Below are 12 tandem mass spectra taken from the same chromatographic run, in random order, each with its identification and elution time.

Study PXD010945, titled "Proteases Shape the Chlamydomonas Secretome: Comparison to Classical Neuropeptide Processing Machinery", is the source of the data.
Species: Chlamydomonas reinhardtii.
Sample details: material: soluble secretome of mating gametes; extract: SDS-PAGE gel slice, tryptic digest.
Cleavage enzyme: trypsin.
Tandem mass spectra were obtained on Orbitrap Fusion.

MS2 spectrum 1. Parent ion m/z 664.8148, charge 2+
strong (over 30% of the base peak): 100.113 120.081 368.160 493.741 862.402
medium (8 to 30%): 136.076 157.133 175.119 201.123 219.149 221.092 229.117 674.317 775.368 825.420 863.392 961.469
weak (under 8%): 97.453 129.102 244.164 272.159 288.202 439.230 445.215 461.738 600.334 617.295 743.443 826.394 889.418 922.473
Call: YGFVSTGNVNDR (0.99)
Matched peaks: Imm-F (120.081), Imm-Y (136.076), y1 (175.119), b2 (221.092), b3 (368.160), y5 (617.295), y6 (674.317), y7 (775.368), y8 (862.402), y9 (961.469)
Eluted at 61.7 min

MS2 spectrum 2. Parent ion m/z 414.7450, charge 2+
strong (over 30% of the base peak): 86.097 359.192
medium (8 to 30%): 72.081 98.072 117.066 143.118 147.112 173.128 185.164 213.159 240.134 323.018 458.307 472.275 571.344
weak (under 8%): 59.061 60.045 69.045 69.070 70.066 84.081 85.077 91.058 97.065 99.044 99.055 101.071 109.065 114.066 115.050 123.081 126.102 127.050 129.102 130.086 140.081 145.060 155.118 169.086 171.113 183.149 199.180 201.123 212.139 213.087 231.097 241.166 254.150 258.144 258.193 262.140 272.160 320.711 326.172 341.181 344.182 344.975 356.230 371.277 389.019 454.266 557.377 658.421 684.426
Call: GSIVLPDK (0.99)
Matched peaks: Imm-S (60.045), Imm-P (70.066), Imm-V (72.081), Imm-K-NH3 (84.081), Imm-L/I (86.097), a2 (117.066), b2-H2O (127.050), y1-H2O (129.102), y1-NH3 (130.086), b2 (145.060), y1 (147.112), internal SI-CO (173.128), internal IV-CO (185.164), internal SI (201.123), internal PD (213.087), internal IV (213.159), b3-H2O (240.134), b3 (258.144), y2 (262.140), internal LPD (326.172), y3-H2O (341.181), y3 (359.192), y4-H2O (454.266), y4 (472.275), y5 (571.344), y6 (684.426)
Eluted at 55.1 min

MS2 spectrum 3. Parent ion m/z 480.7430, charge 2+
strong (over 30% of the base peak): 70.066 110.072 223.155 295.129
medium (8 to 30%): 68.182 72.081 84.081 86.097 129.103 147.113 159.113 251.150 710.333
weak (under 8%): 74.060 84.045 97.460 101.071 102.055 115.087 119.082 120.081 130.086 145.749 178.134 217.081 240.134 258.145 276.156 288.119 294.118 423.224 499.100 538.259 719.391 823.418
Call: HITGEFEK (0.99)
Matched peaks: Imm-T (74.060), Imm-E-H2O (84.045), Imm-K-NH3 (84.081), Imm-L/I (86.097), Imm-E (102.055), Imm-H (110.072), Imm-F (120.081), y1-H2O (129.103), y1-NH3 (130.086), y1 (147.113), a2 (223.155), b2 (251.150), y2-H2O (258.145), y2 (276.156), internal TGE (288.119), y3 (423.224), b5 (538.259), y6 (710.333), y7 (823.418)
Eluted at 36.9 min

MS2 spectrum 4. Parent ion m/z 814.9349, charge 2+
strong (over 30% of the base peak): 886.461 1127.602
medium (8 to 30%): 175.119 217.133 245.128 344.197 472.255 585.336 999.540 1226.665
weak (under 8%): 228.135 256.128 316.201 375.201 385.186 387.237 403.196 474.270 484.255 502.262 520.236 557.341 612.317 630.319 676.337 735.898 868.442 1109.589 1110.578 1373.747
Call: SAPFVQIPLGVTEDR (0.99)
Matched peaks: y1 (175.119), internal PF-CO (217.133), a3 (228.135), internal PF (245.128), b3 (256.128), internal PFV (344.197), a4 (375.201), b4-H2O (385.186), b4 (403.196), internal PFVQ (472.255), a5 (474.270), b5-H2O (484.255), b5 (502.262), y4 (520.236), internal PFVQI (585.336), b6-H2O (612.317), b6 (630.319), y13++ (735.898), y8-H2O (868.442), y8 (886.461), y9 (999.540), y10-H2O (1109.589), y10-NH3 (1110.578), y10 (1127.602), y11 (1226.665), y12 (1373.747)
Eluted at 111.6 min

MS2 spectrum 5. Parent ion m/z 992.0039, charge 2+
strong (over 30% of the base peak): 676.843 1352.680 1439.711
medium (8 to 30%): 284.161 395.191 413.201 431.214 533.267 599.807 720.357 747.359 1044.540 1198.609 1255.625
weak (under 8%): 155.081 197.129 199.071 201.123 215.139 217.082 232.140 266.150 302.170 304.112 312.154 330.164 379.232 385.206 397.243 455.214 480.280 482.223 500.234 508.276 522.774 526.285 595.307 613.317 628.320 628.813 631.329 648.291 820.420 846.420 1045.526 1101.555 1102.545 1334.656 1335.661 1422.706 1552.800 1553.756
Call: ESLTLSPGPGPTVVDTEAGR (0.99)
Matched peaks: internal PG (155.081), internal LT-H2O (197.129), b2-H2O (199.071), internal SL (201.123), internal LT (215.139), b2 (217.082), y2 (232.140), a3 (302.170), b3-H2O (312.154), b3 (330.164), internal PTVV (397.243), b4-H2O (413.201), b4 (431.214), y10++ (522.774), b5-H2O (526.285), y5 (533.267), y12++ (599.807), b6-H2O (613.317), y13++ (628.320), b6 (631.329), y6 (648.291), y14++ (676.843), y15++ (720.357), y7 (747.359), y8 (846.420), y10 (1044.540), y11 (1101.555), y12 (1198.609), y13 (1255.625), y14-H2O (1334.656), y14-NH3 (1335.661), y14 (1352.680), y15 (1439.711), y16 (1552.800)
Eluted at 87.5 min

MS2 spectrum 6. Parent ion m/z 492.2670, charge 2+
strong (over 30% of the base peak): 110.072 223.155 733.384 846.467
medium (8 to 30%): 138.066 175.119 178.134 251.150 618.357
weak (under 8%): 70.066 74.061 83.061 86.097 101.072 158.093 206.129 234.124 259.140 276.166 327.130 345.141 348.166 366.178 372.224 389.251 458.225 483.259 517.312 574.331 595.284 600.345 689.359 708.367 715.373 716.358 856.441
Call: HIDTQLTR (0.99)
Matched peaks: Imm-T (74.061), Imm-L/I (86.097), Imm-Q (101.072), Imm-H (110.072), y1-NH3 (158.093), y1 (175.119), a2 (223.155), b2 (251.150), y2-NH3 (259.140), y2 (276.166), internal DTQ-H2O (327.130), internal DTQ (345.141), b3-H2O (348.166), b3 (366.178), y3-NH3 (372.224), y3 (389.251), internal IDTQ (458.225), p-H2O++ (483.259), y4 (517.312), b5 (595.284), y5-H2O (600.345), y5 (618.357), b6 (708.367), y6-H2O (715.373), y6-NH3 (716.358), y6 (733.384), y7 (846.467)
Eluted at 35.5 min

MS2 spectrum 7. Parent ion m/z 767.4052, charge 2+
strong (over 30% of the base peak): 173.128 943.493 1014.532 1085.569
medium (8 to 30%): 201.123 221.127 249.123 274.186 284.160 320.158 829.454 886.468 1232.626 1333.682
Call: TVTFAAGGGLQQEVR (0.99)
Matched peaks: a2 (173.128), b2 (201.123), internal TF-CO (221.127), internal TF (249.123), y2 (274.186), b3-H2O (284.160), internal TFA (320.158), y7 (829.454), y8 (886.468), y9 (943.493), y10 (1014.532), y11 (1085.569), y12 (1232.626), y13 (1333.682)
Eluted at 80.1 min

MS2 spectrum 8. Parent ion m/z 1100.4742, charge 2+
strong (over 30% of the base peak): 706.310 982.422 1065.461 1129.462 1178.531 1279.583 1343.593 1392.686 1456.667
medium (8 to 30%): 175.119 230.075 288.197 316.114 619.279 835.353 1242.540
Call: AEDNADQLTLM(ox)FESSNQDR (0.99)
Matched peaks: y1 (175.119), internal DN (230.075), b3 (316.114), y5 (619.279), y6 (706.310), y7 (835.353), y8 (982.422), y9-CH4SO (1065.461), y9 (1129.462), y10 (1242.540), y11-CH4SO (1279.583), y11 (1343.593), y12 (1456.667)
Eluted at 89.6 min

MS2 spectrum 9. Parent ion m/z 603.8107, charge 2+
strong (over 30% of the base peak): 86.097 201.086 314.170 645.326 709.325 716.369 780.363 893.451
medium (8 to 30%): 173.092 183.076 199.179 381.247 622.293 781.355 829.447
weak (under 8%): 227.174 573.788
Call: EALIASTAM(ox)QR (0.99)
Matched peaks: Imm-L/I (86.097), a2 (173.092), b2-H2O (183.076), internal LI-CO (199.179), b2 (201.086), internal LI (227.174), b3 (314.170), y5 (622.293), y6-CH4SO (645.326), y6 (709.325), y7-CH4SO (716.369), y7 (780.363), y8-CH4SO (829.447), y8 (893.451)
Eluted at 48.7 min

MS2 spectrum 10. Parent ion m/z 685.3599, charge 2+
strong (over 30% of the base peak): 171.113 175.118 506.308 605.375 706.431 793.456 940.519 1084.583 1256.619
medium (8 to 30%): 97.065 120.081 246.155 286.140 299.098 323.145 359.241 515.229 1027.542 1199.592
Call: IGDGSFSTVFLAR (0.99)
Matched peaks: Imm-F (120.081), b2 (171.113), y1 (175.118), y2 (246.155), b3 (286.140), y3 (359.241), y4 (506.308), y5 (605.375), y6 (706.431), y7 (793.456), y8 (940.519), y9 (1027.542), y10 (1084.583), y11 (1199.592), y12 (1256.619)
Eluted at 107.7 min

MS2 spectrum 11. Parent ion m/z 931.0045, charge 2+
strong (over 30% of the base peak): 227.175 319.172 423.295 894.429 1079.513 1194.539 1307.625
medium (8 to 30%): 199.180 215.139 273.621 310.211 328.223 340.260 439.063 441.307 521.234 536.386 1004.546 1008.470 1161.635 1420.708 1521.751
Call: LLLTILDANPYLSDGSR (0.99)
Matched peaks: a2 (199.180), internal LT (215.139), b2 (227.175), internal LLT-H2O (310.211), y3 (319.172), internal LLT (328.223), b3 (340.260), b4-H2O (423.295), b4 (441.307), y5 (521.234), b5-H2O (536.386), y8 (894.429), y9 (1008.470), y10 (1079.513), y11 (1194.539), y12 (1307.625), y13 (1420.708), y14 (1521.751)
Eluted at 138.2 min

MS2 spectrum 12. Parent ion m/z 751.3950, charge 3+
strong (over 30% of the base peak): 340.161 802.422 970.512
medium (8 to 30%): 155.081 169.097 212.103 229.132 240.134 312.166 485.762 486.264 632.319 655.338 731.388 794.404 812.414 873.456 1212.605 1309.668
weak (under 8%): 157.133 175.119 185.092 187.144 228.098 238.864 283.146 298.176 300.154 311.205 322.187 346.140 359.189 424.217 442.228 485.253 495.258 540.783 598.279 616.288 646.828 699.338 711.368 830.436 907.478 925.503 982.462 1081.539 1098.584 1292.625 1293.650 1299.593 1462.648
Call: LDAASGTLTLPGGQPAAVFYFR (0.99)
Matched peaks: internal PG (155.081), internal PA (169.097), y1 (175.119), internal PGG (212.103), internal PAA (240.134), b3 (300.154), y2 (322.187), internal PGGQ (340.161), y3 (485.253), y8++ (485.762), y8++ iso1 (486.264), b7-H2O (598.279), b7 (616.288), y4 (632.319), y12-NH3++ (646.828), y12++ (655.338), b8-H2O (711.368), y5 (731.388), y6 (802.422), b9-H2O (812.414), b9 (830.436), y7 (873.456), b10-H2O (925.503), y8 (970.512), y9-NH3 (1081.539), y9 (1098.584), y11 (1212.605), y12-NH3 (1292.625), y12 (1309.668)
Eluted at 131.8 min